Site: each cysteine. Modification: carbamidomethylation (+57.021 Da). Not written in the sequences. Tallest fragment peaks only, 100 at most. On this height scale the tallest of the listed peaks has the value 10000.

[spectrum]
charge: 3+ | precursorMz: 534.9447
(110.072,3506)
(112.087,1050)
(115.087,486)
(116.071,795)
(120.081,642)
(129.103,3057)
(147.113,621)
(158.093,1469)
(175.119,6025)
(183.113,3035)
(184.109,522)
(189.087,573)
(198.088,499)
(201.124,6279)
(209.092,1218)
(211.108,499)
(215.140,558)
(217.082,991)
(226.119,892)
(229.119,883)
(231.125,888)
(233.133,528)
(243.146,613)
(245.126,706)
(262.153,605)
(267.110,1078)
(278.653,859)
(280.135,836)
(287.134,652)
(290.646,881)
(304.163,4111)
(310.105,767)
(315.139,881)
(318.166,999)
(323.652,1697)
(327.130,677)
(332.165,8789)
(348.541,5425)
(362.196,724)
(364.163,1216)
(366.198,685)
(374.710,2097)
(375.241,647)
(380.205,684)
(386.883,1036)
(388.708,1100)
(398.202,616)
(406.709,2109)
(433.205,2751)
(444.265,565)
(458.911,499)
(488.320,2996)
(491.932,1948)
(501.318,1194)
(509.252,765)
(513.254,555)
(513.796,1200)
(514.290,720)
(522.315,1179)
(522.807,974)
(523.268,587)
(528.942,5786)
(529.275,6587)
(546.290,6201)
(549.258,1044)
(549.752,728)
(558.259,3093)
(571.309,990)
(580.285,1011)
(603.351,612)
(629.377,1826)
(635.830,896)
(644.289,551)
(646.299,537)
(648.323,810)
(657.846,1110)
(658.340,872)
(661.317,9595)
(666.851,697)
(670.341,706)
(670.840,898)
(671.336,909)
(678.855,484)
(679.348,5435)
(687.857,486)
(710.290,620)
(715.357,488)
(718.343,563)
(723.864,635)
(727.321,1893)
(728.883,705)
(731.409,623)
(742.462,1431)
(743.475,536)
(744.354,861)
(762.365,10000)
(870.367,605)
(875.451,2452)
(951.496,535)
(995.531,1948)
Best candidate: EVSEDRRQDLLSR - confident
PTMs: none | Calculated monoisotopic mass: 1601.8121 Da | Error: +0.1 ppm | Matched intensity: 33% | Backbone bonds with an ion: 10 of 12 | Protein: Epiplakin (EPPK1, P58107) | Order not fixed by the main ion series: S3-D5
Fragment ions: {"y1": 175.12, "y2": 262.15, "y3": 375.24, "y4": 488.32, "y5": 603.35, "y6": 731.41, "y7^2": 444.27, "y8^2": 522.32, "y11^2": 687.86, "y11^3": 458.91, "y12^3": 491.93, "b2": 229.12, "b9^2": 558.26, "b11^2": 671.34, "y1-NH3": 158.09, "y2-NH3": 245.13, "y8-NH3^2": 513.80, "y9-NH3^2": 571.31, "y10-NH3^2": 635.83, "y11-H2O^2": 678.86, "y11-NH3^2": 679.35, "y12-NH3^2": 728.88, "b2-H2O": 211.11, "b9-H2O^2": 549.26, "b9-NH3^2": 549.75, "a2": 201.12, "prec-H2O^3": 528.94, "prec-NH3^3": 529.28, "imm R-NH3": 112.09}

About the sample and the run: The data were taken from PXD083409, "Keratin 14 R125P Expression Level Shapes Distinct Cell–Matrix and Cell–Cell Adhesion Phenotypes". Sample source (organism): Homo sapiens. Conditions of this sample: material: integrin adhesion complexes from keratinocytes; time: 72 h culture; extract: DTBP-crosslinked integrin adhesion complex isolation, in-gel trypsin digestion. The digest was prepared with trypsin. The mass spectrometer was Q Exactive HF.